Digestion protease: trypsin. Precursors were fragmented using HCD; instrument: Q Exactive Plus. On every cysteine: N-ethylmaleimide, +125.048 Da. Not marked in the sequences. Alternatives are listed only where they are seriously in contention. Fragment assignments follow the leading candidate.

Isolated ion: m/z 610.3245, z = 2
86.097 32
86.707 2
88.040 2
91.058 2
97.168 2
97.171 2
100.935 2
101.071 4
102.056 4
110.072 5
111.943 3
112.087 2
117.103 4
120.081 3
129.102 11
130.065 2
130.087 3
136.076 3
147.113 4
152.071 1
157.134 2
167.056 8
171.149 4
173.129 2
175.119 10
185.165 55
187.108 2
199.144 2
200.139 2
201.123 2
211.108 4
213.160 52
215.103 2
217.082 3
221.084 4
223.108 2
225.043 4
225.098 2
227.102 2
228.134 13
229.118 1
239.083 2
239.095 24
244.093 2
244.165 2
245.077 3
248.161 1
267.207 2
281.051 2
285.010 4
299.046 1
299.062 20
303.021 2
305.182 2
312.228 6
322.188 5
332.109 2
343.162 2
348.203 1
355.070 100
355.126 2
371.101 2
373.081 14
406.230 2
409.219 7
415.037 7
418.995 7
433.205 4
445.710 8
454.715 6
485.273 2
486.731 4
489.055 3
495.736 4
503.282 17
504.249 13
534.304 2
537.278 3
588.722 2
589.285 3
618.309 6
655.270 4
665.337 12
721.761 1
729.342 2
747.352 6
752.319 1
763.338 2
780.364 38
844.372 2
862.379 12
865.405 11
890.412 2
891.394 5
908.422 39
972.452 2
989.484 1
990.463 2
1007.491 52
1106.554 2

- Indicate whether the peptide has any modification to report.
  No, none.

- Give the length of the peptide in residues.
  Number of residues: 10.

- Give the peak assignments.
  185.165  a2
213.160  b2
1007.491  y8
908.422  y7
780.364  y6
86.097  immonium L/I
504.249  y8^2+
228.134  internal VQ
665.337  y5
175.119  y1
445.710  y7-18^2+
409.219  y3
312.228  b3
454.715  y7^2+
891.394  y7-17
322.188  y2
171.149  internal VV-28
101.071  immonium Q
495.736  y8-17^2+
120.081  immonium F
537.278  y4
1106.554  y9
199.144  internal VV
343.162  internal VQD
88.040  immonium D
244.093  internal QD
200.139  internal VQ-28
890.412  y7-18
990.463  y8-17
112.087  immonium R-17
763.338  y6-17
989.484  y8-18

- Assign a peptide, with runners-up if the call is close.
  LVVQDQQSFR (0.99)
Probably co-isolated: LPHSVTDDVDEDPTGTK, charge 3, m/z 609.29; its peaks: y1 147.113, y2 248.161, y3 305.182, b3 348.203, y4 406.230, y5 503.282, b5 534.304, y6 618.309, y7 747.352, y8 862.379, b8 865.405